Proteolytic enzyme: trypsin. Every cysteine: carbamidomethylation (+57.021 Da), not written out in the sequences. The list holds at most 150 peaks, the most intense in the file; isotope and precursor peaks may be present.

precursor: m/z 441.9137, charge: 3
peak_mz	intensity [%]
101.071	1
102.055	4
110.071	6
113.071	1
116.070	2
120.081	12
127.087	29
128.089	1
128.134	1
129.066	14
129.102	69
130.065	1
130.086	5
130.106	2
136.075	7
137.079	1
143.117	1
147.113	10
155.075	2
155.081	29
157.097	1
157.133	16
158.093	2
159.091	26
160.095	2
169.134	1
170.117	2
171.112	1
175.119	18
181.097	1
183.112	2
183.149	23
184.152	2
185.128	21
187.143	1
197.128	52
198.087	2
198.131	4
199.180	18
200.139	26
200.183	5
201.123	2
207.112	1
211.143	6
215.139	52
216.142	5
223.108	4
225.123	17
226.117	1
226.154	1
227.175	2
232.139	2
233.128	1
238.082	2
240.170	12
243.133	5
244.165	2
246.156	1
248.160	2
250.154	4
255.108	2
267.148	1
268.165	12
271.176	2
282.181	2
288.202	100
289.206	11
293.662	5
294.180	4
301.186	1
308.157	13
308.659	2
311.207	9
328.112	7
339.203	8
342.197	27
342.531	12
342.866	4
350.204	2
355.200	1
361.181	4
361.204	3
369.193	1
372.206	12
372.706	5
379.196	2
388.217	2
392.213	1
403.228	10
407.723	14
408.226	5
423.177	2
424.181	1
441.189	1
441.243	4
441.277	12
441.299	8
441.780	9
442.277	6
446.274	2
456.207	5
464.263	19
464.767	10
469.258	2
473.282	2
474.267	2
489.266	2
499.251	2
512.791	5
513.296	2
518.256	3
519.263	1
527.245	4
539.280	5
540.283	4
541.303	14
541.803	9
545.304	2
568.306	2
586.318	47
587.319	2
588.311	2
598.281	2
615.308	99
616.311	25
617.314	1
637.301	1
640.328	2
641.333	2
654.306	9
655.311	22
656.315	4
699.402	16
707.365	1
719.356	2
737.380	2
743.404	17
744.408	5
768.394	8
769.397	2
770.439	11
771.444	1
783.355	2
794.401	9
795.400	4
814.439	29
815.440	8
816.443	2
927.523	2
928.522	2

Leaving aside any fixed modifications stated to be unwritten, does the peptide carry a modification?
No, there is none to report.

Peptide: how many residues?
Residue count: 12.

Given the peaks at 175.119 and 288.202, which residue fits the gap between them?
Gap 113.083: leucine or isoleucine (L/I), residue mass 113.084.

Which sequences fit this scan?
EIGPIAKPDDIR
Assignment confidence: very high, 99%
Alternative assignments: nothing close

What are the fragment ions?
y2 288.202; y5 615.308; a2 215.139; y7 814.439; y9^3 342.197; y5 M+1 616.311; y8^2 464.263; y1 175.119; b2-18 225.123; y6 743.404; y10^2 541.303; y7^2 407.723; y5^2 308.157; IGP internal 268.165; y9^3 M+1 342.531; y6^2 372.206; y2 M+1 289.206; y8^2 M+1 464.767; y3 403.228; y10^2 M+1 541.803; GPIA internal 339.203; y7 M+1 815.440; PDD internal 328.112; y9^2 512.791; b2 243.133; y6 M+1 744.408; KPDD internal 456.207; y7^2 M+1 408.226; a2 M+1 216.142; y6^2 M+1 372.706; a1 102.055; y9^3 M+2 342.866; y4 518.256; y10^3 361.204; PIA internal 282.181; y8 927.523; y5-17 598.281; y7 M+2 816.443; y1-17 158.093; y5^2 M+1 308.659; y8 M+1 928.522; b4-18 379.196; y9^2 M+1 513.296; y2-17 271.176; y5 M+2 617.314; y4 M+1 519.263